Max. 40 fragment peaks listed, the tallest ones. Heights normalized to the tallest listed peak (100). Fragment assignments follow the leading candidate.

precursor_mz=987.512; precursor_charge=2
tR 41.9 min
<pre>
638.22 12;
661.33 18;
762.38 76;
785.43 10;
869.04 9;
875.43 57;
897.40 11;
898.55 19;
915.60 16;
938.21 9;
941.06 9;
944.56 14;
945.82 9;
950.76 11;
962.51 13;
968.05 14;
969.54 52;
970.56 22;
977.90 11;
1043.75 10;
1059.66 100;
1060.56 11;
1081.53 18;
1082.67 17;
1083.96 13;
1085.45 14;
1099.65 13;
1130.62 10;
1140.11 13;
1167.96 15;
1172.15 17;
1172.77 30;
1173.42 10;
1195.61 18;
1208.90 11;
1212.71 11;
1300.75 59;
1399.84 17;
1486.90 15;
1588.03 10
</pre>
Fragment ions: 661.33 (y5), 762.38 (y6 +T), 875.43 (y7 +L), 1059.66 (y9 +AL), 1172.77 (y10 +I), 1300.75 (y11 +Q), 1399.84 (y12 +V), 1486.90 (y13 +S), 1588.03 (y14 +T), 915.60 (b9), 1099.65 (b11 +AL), 1212.71 (b12 +L), 785.43 (b8-NH3), 897.40 (b9-H2O), 898.55 (b9-NH3), 969.54 (b10-NH3), 1081.53 (b11-H2O), 1195.61 (b12-NH3), 1060.56 (y9 iso1)
ID: NTGNTSVQIALLTEDIER, probability 99%
Mods: none | Backbone bonds with an ion: 9 of 17 | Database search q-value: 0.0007 | Protein's organism: Mesomycoplasma hyopneumoniae | Order not fixed by the main ion series: N1-N4, A10-L11, E14-R18

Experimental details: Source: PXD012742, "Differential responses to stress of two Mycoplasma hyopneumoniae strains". Species in the dataset: Mesomycoplasma hyopneumoniae J and Mesomycoplasma hyopneumoniae 7448. Sample conditions: strain: 7448; treatment: control (no stress). The protein sample was treated with trypsin for digestion. Recorded with CID fragmentation (instrument: LTQ Orbitrap Elite). Fragment masses are of low resolution, good to about 0.5 m/z.